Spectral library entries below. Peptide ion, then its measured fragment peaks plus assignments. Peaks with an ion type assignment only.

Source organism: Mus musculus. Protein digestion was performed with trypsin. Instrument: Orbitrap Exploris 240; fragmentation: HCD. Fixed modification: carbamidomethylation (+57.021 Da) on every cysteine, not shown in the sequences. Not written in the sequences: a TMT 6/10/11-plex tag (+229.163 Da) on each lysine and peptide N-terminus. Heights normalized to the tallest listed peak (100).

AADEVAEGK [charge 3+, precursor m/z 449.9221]
(217.152 6) <y2++>,(230.170 70) <cleaved tag>,(272.668 6) <y3-H2O++>,
(372.245 5) <b2>,(376.276 87) <y1>,(433.297 59) <y2>,
(487.272 51) <b3>,(544.330 19) <y3-H2O>,(562.340 37) <y3>,
(588.319 21) <a4>,(616.314 100) <b4>,(633.377 22) <y4>,
(687.388 9) <a5>,(715.381 26) <b5>,(786.420 5) <b6>
Reliability: 0.99

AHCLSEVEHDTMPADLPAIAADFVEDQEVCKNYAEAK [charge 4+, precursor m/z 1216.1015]
(110.071 37) <imm. H>,(169.097 17) <internal-PA>,(230.170 18) <cleaved tag>,
(253.093 14) <internal-HD>,(282.181 11) <internal-LPA>,(284.124 34) <internal-PAD>,
(353.218 8) <internal-PAIA>,(376.277 18) <y1>,(397.207 15) <internal-PADL>,
(438.270 10) <b2>,(447.316 20) <y2>,(464.233 15) <b6++>,
(539.282 12) <internal-PAIAAD>,(565.296 9) <internal-PADLPA>,(576.358 11) <y3>,
(578.287 11) <b8++>,(598.298 8) <b3>,(646.817 31) <b9++>,
(647.395 15) <y4>,(704.330 100) <b10++>,(711.384 13) <b4>,
(745.849 75) <b11-H2O++>,(754.854 88) <b11++>,(810.460 9) <y5>,
(811.369 26) <b12-H2O++>,(820.374 41) <b12++>,(868.904 7) <b13++>,
(899.484 22) <y11++>,(924.501 13) <y6>,(927.456 27) <b6>,
(952.927 14) <b15-H2O++>,(956.995 11) <y12++>,(961.932 59) <b15++>,
(1018.474 21) <b16++>,(1021.519 12) <y13++>,(1026.526 27) <b7>,
(1071.053 8) <y14++>,(1071.555 13) <y14++ isotope>,(1144.587 19) <y15++>,
(1155.569 58) <b8>,(1202.101 14) <y16++>,(1237.618 17) <y17++>,
(1273.139 27) <y18++>,(1329.682 8) <y19++>,(1330.180 15) <y19++ isotope>,
(1407.659 8) <b10>,(1413.726 48) <y21++>,(1441.786 12) <y8>,
(1470.262 10) <y22++>,(1603.317 9) <y25-NH3++>,(1611.829 14) <y25++>,
(1639.743 8) <b12>
Reliability: 0.99

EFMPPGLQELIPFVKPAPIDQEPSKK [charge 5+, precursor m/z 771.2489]
(120.080 52) <imm. F>,(217.133 4) <internal-PF-CO>,(230.169 22) <cleaved tag>,
(240.098 4) <internal-QE-H2O>,(243.133 4) <internal-EL>,(245.128 6) <internal-PF>,
(252.134 8) <internal-PPG>,(258.108 16) <internal-QE>,(371.192 8) <internal-LQE>,
(376.275 18) <y1>,(459.312 19) <y4++>,(493.276 8) <internal-PPGLQ>,
(506.280 16) <b2>,(579.352 5) <y6-NH3++>,(587.862 19) <y6++>,
(609.326 4) <a3>,(622.319 12) <internal-PPGLQE>,(637.320 64) <b3>,
(645.376 5) <y7++>,(675.746 7) <y12+++>,(701.453 18) <internal-PFVK>,
(708.771 5) <y13+++>,(734.374 6) <b4>,(750.444 18) <y9++>,
(757.792 4) <y14+++>,(790.143 100) <y15+++>,(827.838 11) <y16+++>,
(834.488 21) <y11++>,(869.541 4) <internal-PFVKPA>,(888.446 32) <b6>,
(917.617 13) <y4>,(1001.530 22) <b7>,(1013.117 5) <y12++>,
(1184.713 10) <y15++>,(1258.629 7) <b9>,(1667.977 4) <y11>
Reliability: 0.99